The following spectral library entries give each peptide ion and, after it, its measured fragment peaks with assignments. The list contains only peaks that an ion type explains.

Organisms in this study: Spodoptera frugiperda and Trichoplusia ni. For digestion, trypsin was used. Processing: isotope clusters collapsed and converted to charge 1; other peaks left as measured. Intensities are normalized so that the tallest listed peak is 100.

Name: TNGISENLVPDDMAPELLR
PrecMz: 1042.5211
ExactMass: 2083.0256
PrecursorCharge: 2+
mass: [175.119, 197.129, 201.123, 213.087, 216.098, 228.134, 240.134, 258.145, 273.119, 285.157, 331.123, 358.209, 368.193, 386.204, 401.287, 444.208, 610.355, 627.384, 698.415, 699.299, 812.380, 829.461, 944.485, 1156.567, 1255.638, 1368.708, 1482.766, 1698.847]
int: [15, 3, 4, 2, 7, 2, 3, 4, 17, 3, 5, 3, 3, 4, 3, 4, 4, 9, 3, 3, 3, 19, 17, 100, 25, 3, 5, 4]
annotation: ["y_1", "int VP", "int IS", "int PD", "b_2", "int NL", "int GIS-18", "int GIS", "b_3", "int NGI", "int SEN", "a_4", "b_4-18", "b_4", "y_3", "int ISEN", "y_5-17", "y_5", "y_6", "b_7-17", "b_8-17", "y_7", "y_8", "y_10", "y_11", "y_12", "y_13", "y_15"]
Confidence: very strong

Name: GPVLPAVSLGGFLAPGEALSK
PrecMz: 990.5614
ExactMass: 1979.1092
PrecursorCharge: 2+
mass: [120.081, 127.087, 129.102, 141.102, 147.113, 155.081, 169.097, 169.133, 197.129, 226.155, 234.145, 236.139, 254.150, 268.165, 282.181, 284.124, 339.239, 347.232, 355.161, 355.199, 367.234, 418.268, 535.324, 555.276, 606.400, 634.392, 683.374, 701.383, 754.409, 772.419, 885.508, 1032.574, 1089.596, 1146.616, 1259.697, 1346.731, 1613.891]
int: [5, 11, 3, 5, 6, 40, 22, 13, 8, 24, 9, 7, 85, 19, 4, 9, 25, 5, 13, 8, 13, 9, 4, 5, 6, 6, 8, 100, 4, 28, 11, 4, 8, 25, 8, 20, 29]
annotation: ["immonium F", "a_2", "y_1-18", "int PA-28", "y_1", "b_2", "int PA", "int PV-28", "int PV", "a_3", "y_2", "b_3-18", "b_3", "int PAV", "int LPA", "int PGE", "a_4", "y_3", "int APGE", "int PAVS", "b_4", "y_4", "b_6", "int PGEALS", "a_7", "b_7", "y_7-18", "y_7", "y_8-18", "y_8", "y_9", "y_10", "y_11", "y_12", "y_13", "y_14", "y_17"]
Confidence: very strong

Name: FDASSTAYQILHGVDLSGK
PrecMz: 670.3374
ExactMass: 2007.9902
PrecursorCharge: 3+
mass: [110.072, 120.081, 129.102, 130.087, 136.076, 147.113, 159.077, 186.124, 187.071, 187.108, 204.134, 235.108, 263.103, 291.166, 292.129, 334.141, 347.156, 363.167, 404.250, 409.182, 519.279, 675.366, 812.427, 925.508, 1038.593, 1149.632, 1166.655, 1329.715, 1400.754]
int: [8, 100, 12, 6, 23, 9, 6, 3, 4, 3, 12, 27, 47, 12, 10, 7, 3, 3, 8, 3, 6, 18, 21, 16, 11, 8, 5, 16, 6]
annotation: ["immonium H", "immonium F", "y_1-18", "y_1-17", "immonium Y", "y_1", "int AS", "y_2-18", "int DA", "y_2-17", "y_2", "a_2", "b_2", "y_3", "int YQ", "b_3", "int ASST", "int AYQ", "y_4", "int HGVD", "y_5", "y_7", "y_8", "y_9", "y_10", "y_11-17", "y_11", "y_12", "y_13"]
Confidence: very strong